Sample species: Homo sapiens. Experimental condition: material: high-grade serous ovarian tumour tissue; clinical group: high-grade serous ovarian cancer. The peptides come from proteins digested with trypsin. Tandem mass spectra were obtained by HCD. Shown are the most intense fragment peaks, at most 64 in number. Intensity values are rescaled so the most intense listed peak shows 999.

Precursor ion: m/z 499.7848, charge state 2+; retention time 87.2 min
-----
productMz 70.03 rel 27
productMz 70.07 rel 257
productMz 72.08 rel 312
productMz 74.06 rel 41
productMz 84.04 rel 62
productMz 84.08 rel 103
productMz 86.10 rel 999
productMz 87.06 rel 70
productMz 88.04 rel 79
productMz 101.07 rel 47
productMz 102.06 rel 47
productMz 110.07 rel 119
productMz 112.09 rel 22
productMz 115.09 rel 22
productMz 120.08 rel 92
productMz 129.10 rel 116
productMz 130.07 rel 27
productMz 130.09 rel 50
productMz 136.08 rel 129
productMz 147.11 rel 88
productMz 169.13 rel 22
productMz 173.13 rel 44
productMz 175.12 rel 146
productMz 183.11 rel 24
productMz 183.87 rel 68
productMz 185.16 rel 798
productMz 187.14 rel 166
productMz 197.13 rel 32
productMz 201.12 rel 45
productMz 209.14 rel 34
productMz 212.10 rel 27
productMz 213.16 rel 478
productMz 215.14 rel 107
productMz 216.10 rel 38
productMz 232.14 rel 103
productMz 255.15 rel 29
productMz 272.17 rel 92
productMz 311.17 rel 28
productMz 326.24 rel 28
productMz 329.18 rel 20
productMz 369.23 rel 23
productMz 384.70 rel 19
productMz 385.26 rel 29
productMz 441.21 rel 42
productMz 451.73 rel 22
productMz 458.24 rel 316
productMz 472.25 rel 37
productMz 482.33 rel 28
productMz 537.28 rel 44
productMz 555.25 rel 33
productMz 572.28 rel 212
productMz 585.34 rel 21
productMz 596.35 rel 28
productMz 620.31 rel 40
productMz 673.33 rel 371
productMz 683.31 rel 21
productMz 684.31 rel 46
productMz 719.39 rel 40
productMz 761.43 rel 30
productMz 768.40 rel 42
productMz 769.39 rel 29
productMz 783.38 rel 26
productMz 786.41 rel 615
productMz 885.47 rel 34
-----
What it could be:
1) LVLTNPEGR (99%)
Modified residues: none | Chemical formula: C43H75N13O14 | Calculated monoisotopic mass: 997.5556 Da | Precursor mass error: -0.6 ppm | Source protein: Receptor-type tyrosine-protein phosphatase U (PTPRU, Q92729) | Position in protein: 463-471 | Measured neutral mass: 997.555 Da | Order not shown by the fragments: P6-E7
Labelled peaks: {"70.07": "imm. P", "72.08": "imm. V", "74.06": "imm. T", "84.04": "imm. E-H2O", "86.10": "imm. L/I", "87.06": "imm. N", "102.06": "imm. E", "112.09": "imm. R-NH3", "175.12": "y1", "185.16": "a2", "187.14": "int(LT-CO)", "197.13": "int(LT-H2O)", "212.10": "int(NP)", "213.16": "b2", "215.14": "int(LT)", "216.10": "int(TN)", "232.14": "y2", "311.17": "int(LTN-H2O)", "326.24": "b3", "329.18": "int(LTN)", "384.70": "y7-H2O²⁺", "441.21": "y4-NH3", "458.24": "y4", "555.25": "y5-NH3", "572.28": "y5", "673.33": "y6", "768.40": "y7-H2O", "769.39": "y7-NH3", "786.41": "y7", "885.47": "y8"}